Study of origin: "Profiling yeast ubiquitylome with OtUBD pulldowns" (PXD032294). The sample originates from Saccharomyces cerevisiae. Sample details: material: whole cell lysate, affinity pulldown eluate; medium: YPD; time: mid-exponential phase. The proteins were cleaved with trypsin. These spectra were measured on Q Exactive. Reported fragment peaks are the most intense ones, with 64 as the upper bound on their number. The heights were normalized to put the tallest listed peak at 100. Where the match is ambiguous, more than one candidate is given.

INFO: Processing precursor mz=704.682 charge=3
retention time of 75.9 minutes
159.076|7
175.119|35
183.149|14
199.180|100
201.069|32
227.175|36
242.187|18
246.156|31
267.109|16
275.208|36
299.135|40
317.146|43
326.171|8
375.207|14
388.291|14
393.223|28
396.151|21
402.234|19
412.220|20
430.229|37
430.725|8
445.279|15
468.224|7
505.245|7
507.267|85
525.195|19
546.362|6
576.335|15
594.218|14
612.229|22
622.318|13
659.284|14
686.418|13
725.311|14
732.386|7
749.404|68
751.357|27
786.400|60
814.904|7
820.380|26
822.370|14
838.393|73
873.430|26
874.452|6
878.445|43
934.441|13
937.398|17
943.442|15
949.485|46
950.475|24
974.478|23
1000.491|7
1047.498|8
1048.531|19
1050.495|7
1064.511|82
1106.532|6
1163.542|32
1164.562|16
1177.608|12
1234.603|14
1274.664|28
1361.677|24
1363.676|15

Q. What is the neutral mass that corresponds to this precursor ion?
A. By the relation M = (m/z − 1.00728) × 3, M is 2111.024 Da.

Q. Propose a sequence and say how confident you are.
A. IIEEHESPIDAEK[GG]NFAR
Confidence: very likely, 90%

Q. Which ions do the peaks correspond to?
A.
mz,ion
199.180,a2
507.267,y4
1064.511,y8
838.393,b7
749.404,y5
949.485,y7
878.445,y6
227.175,b2
175.119,y1
1163.542,b10
246.156,y2
1274.664,y10
393.223,y3
751.357,b6
820.380,b7-H2O
1361.677,y11
396.151,int. EEH
525.195,int. EEHE
1048.531,b9
267.109,int. EH
943.442,y15²⁺
1234.603,b11
375.207,y5²⁺
934.441,y15-H2O²⁺
622.318,b5
1177.608,y9
326.171,int. PID
1047.498,y8-NH3
430.725,y6-H2O²⁺
732.386,y5-NH3
468.224,b8²⁺